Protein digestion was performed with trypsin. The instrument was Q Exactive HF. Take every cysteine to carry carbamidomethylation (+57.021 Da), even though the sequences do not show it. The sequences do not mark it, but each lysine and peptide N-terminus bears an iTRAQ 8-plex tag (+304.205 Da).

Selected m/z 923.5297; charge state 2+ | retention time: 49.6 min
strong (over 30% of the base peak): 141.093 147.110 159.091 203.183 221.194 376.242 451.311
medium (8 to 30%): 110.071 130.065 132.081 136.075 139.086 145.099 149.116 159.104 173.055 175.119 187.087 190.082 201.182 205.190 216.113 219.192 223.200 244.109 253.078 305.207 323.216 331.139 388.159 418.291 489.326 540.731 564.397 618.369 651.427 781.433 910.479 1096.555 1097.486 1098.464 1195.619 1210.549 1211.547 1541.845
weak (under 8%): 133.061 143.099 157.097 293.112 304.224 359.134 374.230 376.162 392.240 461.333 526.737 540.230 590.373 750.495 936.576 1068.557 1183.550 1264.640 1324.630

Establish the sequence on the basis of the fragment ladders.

Since the precursor at m/z 923.5297 has charge 2+, its neutral mass is 1845.045 Da.

y series, read from the C-terminus, beginning at water plus a proton (19.018):
y1 451.311: +432.293 = K(+304.21)
y2 564.397: +113.086 = L/I
y3 651.427: +87.030 = S
y4 750.495: +99.068 = V
y5 936.576: +186.081 = W
Delta (MH+ - last y): 909.48 = an unresolved gap

The b series is read from the N-terminus and starts from a proton (1.007):
b1 376.242: +375.235 = A with the terminal +304.21
b2 489.326: +113.084 = L/I
b3 618.369: +129.043 = E
b4 781.433: +163.064 = Y
b5 910.479: +129.046 = E
b6 1096.555: +186.076 = W
b7 1195.619: +99.064 = V
Delta (MH+ - H2O - last b): 632.42 = an unresolved gap

ALEYEWVSIK matches; calculated mass 1845.050 Da. The masses do not tell L from I, so that choice is not read from the ladders.

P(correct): 0.99
Fragment assignments: 159.091 (immonium W) | 376.242 (b1) | 451.311 (y1) | 618.369 (b3) | 910.479 (b5) | 651.427 (y3) | 489.326 (b2) | 136.075 (immonium Y) | 1096.555 (b6) | 781.433 (b4) | 564.397 (y2) | 1195.619 (b7) | 750.495 (y4) | 1264.640 (b8-18) | 590.373 (a3) | 936.576 (y5) | 1068.557 (a6) | 461.333 (a2)